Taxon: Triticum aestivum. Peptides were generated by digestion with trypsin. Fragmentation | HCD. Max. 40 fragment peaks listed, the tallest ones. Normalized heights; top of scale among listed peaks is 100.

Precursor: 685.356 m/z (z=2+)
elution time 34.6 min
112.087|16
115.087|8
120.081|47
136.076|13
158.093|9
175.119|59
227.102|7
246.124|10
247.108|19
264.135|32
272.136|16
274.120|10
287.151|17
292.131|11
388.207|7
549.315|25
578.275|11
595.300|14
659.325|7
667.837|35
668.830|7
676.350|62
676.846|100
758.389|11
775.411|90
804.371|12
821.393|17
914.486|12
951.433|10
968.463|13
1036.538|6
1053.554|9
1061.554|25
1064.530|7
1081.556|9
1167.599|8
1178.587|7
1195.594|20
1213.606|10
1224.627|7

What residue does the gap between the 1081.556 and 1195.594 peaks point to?
The interval measures 114.038 and matches asparagine (N), residue mass 114.043.

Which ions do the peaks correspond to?
175.119 [y1 +R]; 549.315 [y4 +FLN]; 775.411 [y6 +PE]; 388.207 [y6++]; 292.131 [b2 +QY]; 595.300 [b4 +FR]; 821.393 [b6 +PE]; 968.463 [b7 +F]; 1081.556 [b8 +L]; 1195.594 [b9 +N]; 158.093 [y1-NH3]; 272.136 [y2-NH3]; 758.389 [y6-NH3]; 914.486 [y7-NH3]; 1061.554 [y8-NH3]; 1224.627 [y9-NH3]; 274.120 [b2-H2O]; 578.275 [b4-NH3]; 804.371 [b6-NH3]; 951.433 [b7-NH3]; 1064.530 [b8-NH3]; 264.135 [a2]; 1053.554 [a8]; 1167.599 [a9]; 676.350 [prec-H2O++]; 676.846 [prec-NH3++]; 227.102 [internal PE]; 112.087 [immonium R-NH3]; 120.081 [immonium F]; 136.076 [immonium Y]

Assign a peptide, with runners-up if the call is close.
1. QYFRPEFLNR, probability 0.99

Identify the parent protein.
Clp R domain-containing protein (LOC123096164, A0A3B6JEU5), residues 814 to 823 (not unique: other genes encoding it, 13).